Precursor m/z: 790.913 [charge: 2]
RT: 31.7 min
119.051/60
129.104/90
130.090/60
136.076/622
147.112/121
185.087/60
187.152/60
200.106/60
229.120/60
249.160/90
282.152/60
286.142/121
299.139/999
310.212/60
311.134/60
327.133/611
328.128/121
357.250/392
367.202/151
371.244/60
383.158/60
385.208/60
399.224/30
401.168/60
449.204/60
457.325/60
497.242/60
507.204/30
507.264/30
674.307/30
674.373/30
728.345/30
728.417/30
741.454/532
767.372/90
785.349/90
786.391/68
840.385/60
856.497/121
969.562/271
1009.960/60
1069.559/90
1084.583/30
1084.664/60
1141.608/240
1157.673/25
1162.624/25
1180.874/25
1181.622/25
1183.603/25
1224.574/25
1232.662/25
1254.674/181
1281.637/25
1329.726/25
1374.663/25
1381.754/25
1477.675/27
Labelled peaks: 147.11 y1; 357.25 y3; 741.45 y7; 969.56 y9; 1084.58 y10; 1141.61 y11; 1254.67 y12; 327.13 b2; 497.24 b4; 840.39 b7; 1224.57 b11; 299.14 a2; 310.21 VPL internal; 385.21 PSTV internal; 399.22 IGDI internal; 401.17 GDID internal; 449.20 YIGD internal; 136.08 immonium Y
Likeliest peptide: YYIGDIDPSTVPLK
Chance of being right: 99%
Mods: none | Chemical formula: C74H113N15O23 | Calculated monoisotopic mass: 1579.8134 Da | Intensity explained: 66% | Cleavages seen: 7 of 13 | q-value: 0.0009 | Protein match: Metal-nicotianamine transporter YSL3 (LOC101500238, A0A1S3E974) | Residues: 752-765 | Protein's organism: Cicer arietinum

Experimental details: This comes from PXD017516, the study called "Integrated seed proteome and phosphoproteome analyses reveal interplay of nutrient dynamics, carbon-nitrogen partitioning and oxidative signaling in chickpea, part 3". The biological material was derived from Cicer arietinum. Phosphoproteome study of chickpea seeds across three sequential developmental phases (nutrient synthesis, accumulation and utilization), spanning the photoheterotrophic developing seed to mature and germinating seeds. TiO2-enriched phosphopeptides from each phase were analysed in triplicate. Digestion of the proteins employed trypsin. The peptides were measured on TripleTOF 6600.